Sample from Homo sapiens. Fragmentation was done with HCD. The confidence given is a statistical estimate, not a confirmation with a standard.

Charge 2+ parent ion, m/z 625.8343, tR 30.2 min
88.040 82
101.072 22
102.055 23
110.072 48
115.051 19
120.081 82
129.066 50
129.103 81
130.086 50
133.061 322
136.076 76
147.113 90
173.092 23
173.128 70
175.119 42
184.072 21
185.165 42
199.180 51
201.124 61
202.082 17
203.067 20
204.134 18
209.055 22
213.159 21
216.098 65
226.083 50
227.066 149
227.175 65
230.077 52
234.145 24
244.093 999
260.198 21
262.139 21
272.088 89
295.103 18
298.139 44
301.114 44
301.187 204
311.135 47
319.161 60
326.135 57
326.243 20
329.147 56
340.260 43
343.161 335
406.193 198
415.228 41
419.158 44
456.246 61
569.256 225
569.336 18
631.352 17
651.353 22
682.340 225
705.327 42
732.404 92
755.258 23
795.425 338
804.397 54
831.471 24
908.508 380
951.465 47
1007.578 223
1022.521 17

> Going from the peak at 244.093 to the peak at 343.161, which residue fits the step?
Gap: 99.068 | Match: valine (V) | Residue mass: 99.068

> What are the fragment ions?
88.040 a1, 101.072 immonium Q, 129.103 y1-18, 130.086 y1-17, 136.076 immonium Y, 147.113 y1, 185.165 int. VI-28, 199.180 int. II-28, 213.159 int. VI, 216.098 a2, 226.083 b2-18, 227.066 b2-17, 227.175 int. II, 244.093 b2, 262.139 y2, 319.161 y3, 326.135 b3-17, 326.243 int. VII, 340.260 int. IIL, 343.161 b3, 406.193 y4, 456.246 b4, 569.256 y5, 682.340 y6, 795.425 y7, 908.508 y8, 1007.578 y9

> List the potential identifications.
DQVIILYSGDK 99%

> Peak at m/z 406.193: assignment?
What appears at m/z 406.193 is y4, namely the last 4 residues (SGDK), charge 1+.

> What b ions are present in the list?
b2, b3 and b4.

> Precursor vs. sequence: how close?
The calculated value is m/z 625.8350, and the resulting error is -1.1 ppm.

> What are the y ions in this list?
y1, y2, y3, y4, y5, y6, y7, y8 and y9.